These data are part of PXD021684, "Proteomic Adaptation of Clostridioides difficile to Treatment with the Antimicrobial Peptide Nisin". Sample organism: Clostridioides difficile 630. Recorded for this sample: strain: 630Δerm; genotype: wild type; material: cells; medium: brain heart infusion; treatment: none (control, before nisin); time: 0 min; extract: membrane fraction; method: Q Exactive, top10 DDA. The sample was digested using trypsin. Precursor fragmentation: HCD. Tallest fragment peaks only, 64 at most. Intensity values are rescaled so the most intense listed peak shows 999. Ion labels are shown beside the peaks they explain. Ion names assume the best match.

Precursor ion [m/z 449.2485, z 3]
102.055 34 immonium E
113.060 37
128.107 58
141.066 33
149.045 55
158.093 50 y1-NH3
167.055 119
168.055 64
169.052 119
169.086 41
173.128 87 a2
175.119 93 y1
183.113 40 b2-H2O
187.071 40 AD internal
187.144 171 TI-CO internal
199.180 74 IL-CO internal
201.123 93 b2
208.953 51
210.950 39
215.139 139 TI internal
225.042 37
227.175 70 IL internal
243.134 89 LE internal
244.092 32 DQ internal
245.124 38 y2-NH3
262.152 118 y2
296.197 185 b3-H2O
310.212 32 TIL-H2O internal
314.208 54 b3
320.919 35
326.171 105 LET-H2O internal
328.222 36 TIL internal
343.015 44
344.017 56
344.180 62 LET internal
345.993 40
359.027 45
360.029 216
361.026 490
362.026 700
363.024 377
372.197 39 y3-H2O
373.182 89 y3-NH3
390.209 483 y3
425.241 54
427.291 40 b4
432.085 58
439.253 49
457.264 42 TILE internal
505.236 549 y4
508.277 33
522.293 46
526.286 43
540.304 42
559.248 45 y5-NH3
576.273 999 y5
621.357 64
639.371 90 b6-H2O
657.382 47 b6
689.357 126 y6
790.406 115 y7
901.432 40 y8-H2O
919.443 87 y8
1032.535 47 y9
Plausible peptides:
* VTILETLADQSR [very strong]
Modified residues: none; Chemical formula: C57H100N16O21; Mass error: -0.9 ppm; Explained intensity: 60%; Backbone bonds with an ion: 10 of 11; From protein: Flagellar biosynthesis protein FlhA (flhA, Q18CZ8); Species: Clostridioides difficile; Order not shown by the fragments: V1-T2